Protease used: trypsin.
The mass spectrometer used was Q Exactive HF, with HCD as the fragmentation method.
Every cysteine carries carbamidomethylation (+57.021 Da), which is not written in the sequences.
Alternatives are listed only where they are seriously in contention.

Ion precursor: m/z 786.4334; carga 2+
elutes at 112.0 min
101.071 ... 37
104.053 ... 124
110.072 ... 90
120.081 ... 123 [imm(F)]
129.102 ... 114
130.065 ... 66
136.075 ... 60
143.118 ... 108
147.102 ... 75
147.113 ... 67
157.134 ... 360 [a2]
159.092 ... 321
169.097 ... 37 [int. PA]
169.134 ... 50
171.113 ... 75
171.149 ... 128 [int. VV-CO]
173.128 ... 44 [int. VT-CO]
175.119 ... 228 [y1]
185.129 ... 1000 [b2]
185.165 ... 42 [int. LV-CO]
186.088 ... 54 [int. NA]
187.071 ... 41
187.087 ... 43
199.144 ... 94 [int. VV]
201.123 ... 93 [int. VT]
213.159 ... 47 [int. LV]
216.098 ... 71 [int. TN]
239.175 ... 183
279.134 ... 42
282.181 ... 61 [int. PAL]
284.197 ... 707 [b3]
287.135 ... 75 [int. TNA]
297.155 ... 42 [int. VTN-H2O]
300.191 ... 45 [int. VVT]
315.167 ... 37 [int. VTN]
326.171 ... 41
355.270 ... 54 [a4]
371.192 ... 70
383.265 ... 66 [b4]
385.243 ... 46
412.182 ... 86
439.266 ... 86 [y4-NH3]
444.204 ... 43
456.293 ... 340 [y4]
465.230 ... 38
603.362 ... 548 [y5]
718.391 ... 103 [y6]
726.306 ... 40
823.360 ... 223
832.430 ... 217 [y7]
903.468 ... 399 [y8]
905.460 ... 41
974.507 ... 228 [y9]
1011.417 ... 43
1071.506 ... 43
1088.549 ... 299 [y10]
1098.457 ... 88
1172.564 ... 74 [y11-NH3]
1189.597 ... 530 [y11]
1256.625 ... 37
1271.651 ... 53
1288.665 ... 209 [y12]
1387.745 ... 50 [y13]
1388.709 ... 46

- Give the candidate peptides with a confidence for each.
  ALVVTNAANDFPALR, very high

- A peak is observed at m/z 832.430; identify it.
  m/z 832.430 is due to y7, that is, the last 7 residues (NDFPALR), charge 1+.

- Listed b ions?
  b2, b3 and b4.

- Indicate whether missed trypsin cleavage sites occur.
  No.

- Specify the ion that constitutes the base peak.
  The peak at m/z 185.129 is b2: the first 2 residues (AL), charge 1+.